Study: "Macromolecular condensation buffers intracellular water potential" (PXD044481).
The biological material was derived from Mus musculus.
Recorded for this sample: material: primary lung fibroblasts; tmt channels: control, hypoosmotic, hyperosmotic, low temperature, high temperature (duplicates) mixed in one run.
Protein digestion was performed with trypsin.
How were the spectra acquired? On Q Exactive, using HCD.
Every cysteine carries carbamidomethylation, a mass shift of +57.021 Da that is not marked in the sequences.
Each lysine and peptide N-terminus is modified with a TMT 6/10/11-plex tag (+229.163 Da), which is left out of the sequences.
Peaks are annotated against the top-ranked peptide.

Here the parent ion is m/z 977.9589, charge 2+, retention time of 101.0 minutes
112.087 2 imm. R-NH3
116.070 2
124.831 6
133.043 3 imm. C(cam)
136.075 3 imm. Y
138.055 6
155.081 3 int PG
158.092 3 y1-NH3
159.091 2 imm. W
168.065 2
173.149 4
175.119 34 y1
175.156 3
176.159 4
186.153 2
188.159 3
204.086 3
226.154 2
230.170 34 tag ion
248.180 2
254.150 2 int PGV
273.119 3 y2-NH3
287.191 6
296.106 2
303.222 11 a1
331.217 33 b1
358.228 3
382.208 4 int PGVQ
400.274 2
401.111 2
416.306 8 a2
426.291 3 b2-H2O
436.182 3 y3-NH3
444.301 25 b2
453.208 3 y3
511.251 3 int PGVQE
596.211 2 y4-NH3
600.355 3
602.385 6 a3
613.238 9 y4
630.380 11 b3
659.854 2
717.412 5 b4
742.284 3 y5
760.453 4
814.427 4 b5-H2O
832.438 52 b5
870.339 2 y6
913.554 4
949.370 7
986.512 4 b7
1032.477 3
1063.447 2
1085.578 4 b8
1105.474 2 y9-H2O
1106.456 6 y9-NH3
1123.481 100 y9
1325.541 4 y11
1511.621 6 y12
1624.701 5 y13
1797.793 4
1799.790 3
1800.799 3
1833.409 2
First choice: TLWSDPGVQECYDR
Probability correct: 99%
Theoretical neutral mass: 1953.9094 Da
Intensity explained: 81%
Order taken from the database: P6-G7, Y12-D13